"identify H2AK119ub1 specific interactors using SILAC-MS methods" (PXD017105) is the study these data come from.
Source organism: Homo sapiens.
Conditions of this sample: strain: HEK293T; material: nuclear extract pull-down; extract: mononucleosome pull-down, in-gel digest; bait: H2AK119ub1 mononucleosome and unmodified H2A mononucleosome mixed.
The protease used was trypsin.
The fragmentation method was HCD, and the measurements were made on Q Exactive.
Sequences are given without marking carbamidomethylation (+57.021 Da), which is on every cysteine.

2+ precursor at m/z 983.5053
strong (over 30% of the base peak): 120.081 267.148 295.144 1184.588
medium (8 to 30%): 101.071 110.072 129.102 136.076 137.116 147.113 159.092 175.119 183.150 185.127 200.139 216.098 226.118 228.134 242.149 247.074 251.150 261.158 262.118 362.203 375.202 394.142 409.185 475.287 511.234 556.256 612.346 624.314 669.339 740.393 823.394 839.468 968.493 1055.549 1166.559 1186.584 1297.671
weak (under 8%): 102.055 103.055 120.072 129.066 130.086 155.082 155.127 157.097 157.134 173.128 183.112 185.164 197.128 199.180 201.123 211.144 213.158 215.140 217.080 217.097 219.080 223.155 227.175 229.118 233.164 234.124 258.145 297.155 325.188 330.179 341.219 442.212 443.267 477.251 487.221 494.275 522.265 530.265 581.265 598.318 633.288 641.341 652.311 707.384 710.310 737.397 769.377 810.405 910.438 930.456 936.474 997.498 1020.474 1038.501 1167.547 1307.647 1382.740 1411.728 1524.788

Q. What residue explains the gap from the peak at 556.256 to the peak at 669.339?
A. Peak-to-peak difference 113.083; matches leucine or isoleucine (L/I), residue mass 113.084.

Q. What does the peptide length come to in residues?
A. A total of 16 residues.

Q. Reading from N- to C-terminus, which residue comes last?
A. K (lysine).

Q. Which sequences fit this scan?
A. FFFNLIESEVQHLSQK (0.99)

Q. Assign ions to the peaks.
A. imm. Q 101.071; imm. E 102.055; imm. H 110.072; imm. F 120.081; y1-H2O 129.102; y1-NH3 130.086; y1 147.113; internal LS-CO 173.128; internal LS-H2O 183.112; internal LI-CO 199.180; internal NL-CO 200.139; internal LS 201.123; internal SQ 216.098; internal ES 217.080; internal HL-CO 223.155; internal LI 227.175; internal NL 228.134; internal EV 229.118; internal FN-CO 234.124; internal HL 251.150; y2-NH3 258.145; internal FN 262.118; a2 267.148; b2 295.144; internal NLI 341.219; y3 362.203; internal FNL 375.202; internal FFN 409.185; b3 442.212; y4 475.287; b4 556.256; y5 612.346; a5 641.341; b5-NH3 652.311; b5 669.339; y7 839.468; y9 1055.549; y10 1184.588; y11 1297.671; y13 1524.788